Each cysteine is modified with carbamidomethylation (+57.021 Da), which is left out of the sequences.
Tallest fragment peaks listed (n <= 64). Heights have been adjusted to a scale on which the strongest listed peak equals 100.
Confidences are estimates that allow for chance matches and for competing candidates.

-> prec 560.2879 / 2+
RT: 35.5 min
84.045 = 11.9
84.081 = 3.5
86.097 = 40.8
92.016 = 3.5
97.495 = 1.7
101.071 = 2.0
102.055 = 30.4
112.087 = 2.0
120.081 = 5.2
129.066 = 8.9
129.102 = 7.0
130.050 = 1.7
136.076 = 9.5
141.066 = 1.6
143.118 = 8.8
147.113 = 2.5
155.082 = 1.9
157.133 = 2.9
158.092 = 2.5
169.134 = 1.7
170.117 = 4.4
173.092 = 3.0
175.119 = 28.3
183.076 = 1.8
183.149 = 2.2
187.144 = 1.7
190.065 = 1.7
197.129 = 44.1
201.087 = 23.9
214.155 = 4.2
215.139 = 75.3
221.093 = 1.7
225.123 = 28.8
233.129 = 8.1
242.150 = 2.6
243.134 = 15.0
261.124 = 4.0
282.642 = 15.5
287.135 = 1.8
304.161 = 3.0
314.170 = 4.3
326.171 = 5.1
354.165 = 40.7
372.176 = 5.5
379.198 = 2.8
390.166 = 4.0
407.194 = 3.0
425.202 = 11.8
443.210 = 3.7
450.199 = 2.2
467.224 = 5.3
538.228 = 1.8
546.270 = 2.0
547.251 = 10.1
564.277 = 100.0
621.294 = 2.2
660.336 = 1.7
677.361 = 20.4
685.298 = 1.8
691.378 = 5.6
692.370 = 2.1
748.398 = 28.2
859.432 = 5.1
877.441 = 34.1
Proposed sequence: EIEALPYER, probability 99%
Modified residues: none; Molecular formula: C50H78N12O17; Monoisotopic mass: 1118.5608 Da; Precursor error: +0.4 ppm; Observed mass: 1118.561 Da
What each peak is:
* 84.05 = imm. E-18
* 86.10 = imm. L/I
* 102.06 = a(1)
* 112.09 = imm. R-17
* 136.08 = imm. Y
* 158.09 = y(1)-17
* 173.09 = internal EA-28
* 175.12 = y(1)
* 183.08 = internal EA-18
* 201.09 = internal EA
* 215.14 = a(2)
* 225.12 = b(2)-18
* 233.13 = internal PY-28
* 243.13 = b(2)
* 261.12 = internal PY
* 282.64 = y(4)(2+)
* 287.14 = y(2)-17
* 304.16 = y(2)
* 314.17 = internal IEA
* 354.17 = b(3)-18
* 372.18 = b(3)
* 390.17 = internal PYE
* 425.20 = b(4)-18
* 443.21 = b(4)
* 450.20 = y(3)-17
* 467.22 = y(3)
* 546.27 = y(4)-18
* 547.25 = y(4)-17
* 564.28 = y(4)
* 660.34 = y(5)-17
* 677.36 = y(5)
* 748.40 = y(6)
* 859.43 = y(7)-18
* 877.44 = y(7)

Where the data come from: Organism(s): Sus scrofa domesticus. Experimental condition: material: decellularized heart extracellular matrix hydrogel. Protease: trypsin. Instrument = Q Exactive HF; fragmentation = HCD.